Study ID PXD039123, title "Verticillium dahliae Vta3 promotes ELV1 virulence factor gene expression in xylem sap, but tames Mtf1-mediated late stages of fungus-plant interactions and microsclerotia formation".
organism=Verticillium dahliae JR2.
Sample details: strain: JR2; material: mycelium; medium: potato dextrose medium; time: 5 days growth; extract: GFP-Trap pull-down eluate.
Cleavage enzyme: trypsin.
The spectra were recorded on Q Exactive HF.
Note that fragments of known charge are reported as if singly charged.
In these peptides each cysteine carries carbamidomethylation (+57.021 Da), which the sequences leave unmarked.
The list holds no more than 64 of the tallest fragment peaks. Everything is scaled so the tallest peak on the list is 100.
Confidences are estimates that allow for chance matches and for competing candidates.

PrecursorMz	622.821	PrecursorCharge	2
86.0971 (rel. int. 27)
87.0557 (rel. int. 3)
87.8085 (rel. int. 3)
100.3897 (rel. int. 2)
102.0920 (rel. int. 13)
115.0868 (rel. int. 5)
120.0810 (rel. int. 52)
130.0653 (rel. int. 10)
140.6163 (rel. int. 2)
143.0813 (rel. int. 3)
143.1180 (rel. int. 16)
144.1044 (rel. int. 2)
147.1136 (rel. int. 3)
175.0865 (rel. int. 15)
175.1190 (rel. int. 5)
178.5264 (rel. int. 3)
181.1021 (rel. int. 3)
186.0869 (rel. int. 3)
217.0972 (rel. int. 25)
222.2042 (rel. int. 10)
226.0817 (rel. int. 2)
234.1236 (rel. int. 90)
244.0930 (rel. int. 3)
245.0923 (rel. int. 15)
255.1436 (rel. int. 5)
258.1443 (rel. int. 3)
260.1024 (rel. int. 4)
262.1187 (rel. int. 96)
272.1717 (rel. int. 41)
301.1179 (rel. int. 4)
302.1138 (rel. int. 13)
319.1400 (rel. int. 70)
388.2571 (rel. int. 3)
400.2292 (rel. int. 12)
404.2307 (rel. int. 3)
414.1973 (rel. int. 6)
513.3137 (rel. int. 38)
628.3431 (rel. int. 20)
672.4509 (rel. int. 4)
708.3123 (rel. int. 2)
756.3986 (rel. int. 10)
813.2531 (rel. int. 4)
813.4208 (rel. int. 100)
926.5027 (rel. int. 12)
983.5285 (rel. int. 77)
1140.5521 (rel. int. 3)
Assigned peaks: 86.0971: imm L/I, 87.0557: a1, 120.0810: imm F, 175.1190: y1, 186.0869: internal GQ, 234.1236: a2, 244.0930: internal QD, 245.0923: b2-NH3, 255.1436: y2-NH3, 262.1187: b2, 272.1717: y2, 302.1138: b3-NH3, 319.1400: b3, 400.2292: y3, 414.1973: internal IGQD, 513.3137: y4, 628.3431: y5, 756.3986: y6, 813.4208: y7, 926.5027: y8, 983.5285: y9
Suggested sequence: NFGIGQDIQPR
How sure: 99%
Alternative assignments: n/a
Mods: none | Formula: C54H85N17O17 | Calculated monoisotopic mass: 1243.6309 Da | Share of listed intensity explained: 82% | Backbone bonds with an ion: 9 of 10 | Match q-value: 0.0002 | Taxon: Verticillium dahliae